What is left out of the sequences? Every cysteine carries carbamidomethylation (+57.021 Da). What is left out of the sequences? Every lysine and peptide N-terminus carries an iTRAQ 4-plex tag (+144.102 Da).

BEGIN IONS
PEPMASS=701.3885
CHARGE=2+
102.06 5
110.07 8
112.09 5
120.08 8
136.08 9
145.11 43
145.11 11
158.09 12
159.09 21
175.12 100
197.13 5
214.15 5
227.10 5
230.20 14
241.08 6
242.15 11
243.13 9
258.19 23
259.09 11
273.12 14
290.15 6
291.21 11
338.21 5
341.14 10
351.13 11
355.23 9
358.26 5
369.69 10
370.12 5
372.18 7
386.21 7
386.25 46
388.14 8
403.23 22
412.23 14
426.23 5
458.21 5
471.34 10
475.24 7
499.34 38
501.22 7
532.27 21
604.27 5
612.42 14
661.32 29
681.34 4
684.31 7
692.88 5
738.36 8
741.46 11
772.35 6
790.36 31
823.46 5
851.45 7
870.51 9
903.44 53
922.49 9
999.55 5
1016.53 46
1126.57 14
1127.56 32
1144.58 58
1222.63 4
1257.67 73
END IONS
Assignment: IQLLEEELDR
Reliability: confident
Modifications: only the fixed ones; Formula: C58[13C]3H104N15[15N]O21; Error: -0.6 ppm; Share of listed intensity explained: 74%; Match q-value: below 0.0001; Neutral mass: 1400.762 Da; Order taken from the database: none
Annotated peaks: 175.12 y1 +R, 290.15 y2 +D, 403.23 y3 +L, 532.27 y4 +E, 661.32 y5 +E, 790.36 y6 +E, 903.44 y7 +L, 1016.53 y8 +L, 1144.58 y9 +Q, 258.19 b1 +I, 386.25 b2 +Q, 499.34 b3 +L, 612.42 b4 +L, 741.46 b5 +E, 870.51 b6 +E, 999.55 b7 +E, 158.09 y1-NH3, 273.12 y2-NH3, 386.21 y3-NH3, 772.35 y6-H2O, 1126.57 y9-H2O, 1127.56 y9-NH3, 230.20 a1, 358.26 a2, 471.34 a3, 692.88 precursor-NH3(2+), 214.15 internal QL-CO, 241.08 internal EE-H2O, 242.15 internal QL, 243.13 internal LE, 259.09 internal EE, 355.23 internal QLL, 370.12 internal EEE-H2O, 372.18 internal LEE, 388.14 internal EEE, 501.22 internal LEEE, 102.06 immonium E, 112.09 immonium R-NH3, 145.11 whole tag

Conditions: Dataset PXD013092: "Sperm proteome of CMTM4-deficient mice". The sample was obtained from Mus musculus. Recorded for this sample: material: sperm; itraq mix: Cmtm4 knockout and wild type. Proteolysis: trypsin. The peptides were measured on Q Exactive.